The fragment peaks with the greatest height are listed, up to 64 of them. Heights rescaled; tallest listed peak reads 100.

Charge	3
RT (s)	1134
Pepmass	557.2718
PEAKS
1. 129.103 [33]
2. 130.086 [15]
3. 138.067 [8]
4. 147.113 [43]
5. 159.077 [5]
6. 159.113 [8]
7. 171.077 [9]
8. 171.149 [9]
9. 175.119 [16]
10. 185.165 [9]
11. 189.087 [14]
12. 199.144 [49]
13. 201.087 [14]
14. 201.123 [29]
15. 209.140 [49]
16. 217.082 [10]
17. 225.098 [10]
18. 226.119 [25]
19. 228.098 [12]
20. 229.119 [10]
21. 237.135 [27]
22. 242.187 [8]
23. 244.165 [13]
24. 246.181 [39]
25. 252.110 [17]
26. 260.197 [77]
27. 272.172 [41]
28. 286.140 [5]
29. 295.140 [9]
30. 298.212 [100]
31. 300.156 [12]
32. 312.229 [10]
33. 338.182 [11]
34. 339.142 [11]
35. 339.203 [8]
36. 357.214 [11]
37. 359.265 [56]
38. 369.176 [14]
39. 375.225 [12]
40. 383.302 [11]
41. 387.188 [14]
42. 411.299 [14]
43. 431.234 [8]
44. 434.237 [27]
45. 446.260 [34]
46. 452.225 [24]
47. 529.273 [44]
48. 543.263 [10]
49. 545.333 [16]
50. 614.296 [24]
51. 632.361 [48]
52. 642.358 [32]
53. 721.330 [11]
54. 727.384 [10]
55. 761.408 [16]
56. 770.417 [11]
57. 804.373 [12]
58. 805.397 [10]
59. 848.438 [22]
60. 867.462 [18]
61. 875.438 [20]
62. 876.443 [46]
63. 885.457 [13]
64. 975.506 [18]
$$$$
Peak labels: y1 +K 147.11; y2 +V 246.18; y3 +E 375.23; y4 +A 446.26; y5 +V 545.33; y6 +S 632.36; y7 +E 761.41; y8 +S 848.44; b2 +LS 201.12; b3 +H 338.18; b4 +N 452.23; b7 +PDG 721.33; y1-18 129.10; y1-17 130.09; y3-18 357.21; internal VAE 300.16; internal SHN 339.14; internal ESVA 387.19
Best hit: LSHNPDGTSESVAEVK (99%)
Modified residues: none
Error: -1.1 ppm
Explained intensity: 29%
Bonds covered: 12 of 15
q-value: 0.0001
Another precursor seems to contribute: ASSPQLGAEPR, 2+, precursor 556.79. Ions: b2 159.08; y1 175.12; y2 272.17; y5 529.27; y6 642.36; y7 770.42; y8 867.46

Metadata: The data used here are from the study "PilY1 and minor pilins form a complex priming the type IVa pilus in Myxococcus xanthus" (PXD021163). Species of origin: Myxococcus xanthus DK 1622. Recorded for this sample: strain: DK1622 derivative. The digest was prepared with trypsin. MS/MS acquired on Q Exactive.